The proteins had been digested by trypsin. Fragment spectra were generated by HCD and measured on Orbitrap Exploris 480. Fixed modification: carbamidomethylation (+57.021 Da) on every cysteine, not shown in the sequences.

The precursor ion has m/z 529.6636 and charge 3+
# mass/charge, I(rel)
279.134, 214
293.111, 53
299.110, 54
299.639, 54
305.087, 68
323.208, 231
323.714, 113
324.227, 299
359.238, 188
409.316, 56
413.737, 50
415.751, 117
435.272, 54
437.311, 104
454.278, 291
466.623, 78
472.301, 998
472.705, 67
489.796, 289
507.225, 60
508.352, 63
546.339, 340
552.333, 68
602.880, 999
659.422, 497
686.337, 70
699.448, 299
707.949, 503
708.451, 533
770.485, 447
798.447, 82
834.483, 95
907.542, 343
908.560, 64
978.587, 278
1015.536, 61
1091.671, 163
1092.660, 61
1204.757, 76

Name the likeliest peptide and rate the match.
TAPLLLAHANLLLAR
Confidence: 99%
Close rivals: nothing close

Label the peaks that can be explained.
int. PLL: 324.227
y3: 359.238
int. LLAH: 435.272
int. PLLL: 437.311
y8++: 454.278
y13+++: 472.301
y9++: 489.796
int. PLLLA: 508.352
y10++: 546.339
y11++: 602.880
y12++: 659.422
y6: 699.448
y13++: 707.949
y13++ iso1: 708.451
y7: 770.485
y8: 907.542
y9: 978.587
y10: 1091.671
y11: 1204.757